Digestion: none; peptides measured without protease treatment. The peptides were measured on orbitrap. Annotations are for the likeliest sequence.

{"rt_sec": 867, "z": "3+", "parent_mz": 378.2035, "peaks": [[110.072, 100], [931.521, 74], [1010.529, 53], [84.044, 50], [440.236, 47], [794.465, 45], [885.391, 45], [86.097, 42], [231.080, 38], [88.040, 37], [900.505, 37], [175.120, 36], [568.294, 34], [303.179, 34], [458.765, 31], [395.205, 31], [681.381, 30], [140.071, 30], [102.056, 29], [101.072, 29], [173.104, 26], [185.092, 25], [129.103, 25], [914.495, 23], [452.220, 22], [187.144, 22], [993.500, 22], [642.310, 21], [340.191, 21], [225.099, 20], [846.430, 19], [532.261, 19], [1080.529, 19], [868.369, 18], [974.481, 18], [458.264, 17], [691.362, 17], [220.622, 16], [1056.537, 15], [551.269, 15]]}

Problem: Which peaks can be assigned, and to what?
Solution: 175.120 y1 +R; 303.179 y2 +Q; 440.236 y3 +H; 220.622 y3++; 568.294 y4 +Q; 681.381 y5 +I; 794.465 y6 +L; 931.521 y7 +H; 340.191 y8+++ +S; 452.220 b4; 551.269 y4-NH3; 914.495 y7-NH3; 225.099 internal-SH; 84.044 imm Q-NH3; 86.097 imm L/I; 101.072 imm Q; 110.072 imm H

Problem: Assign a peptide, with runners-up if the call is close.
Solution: NSHLIQHQR (prob. 99%)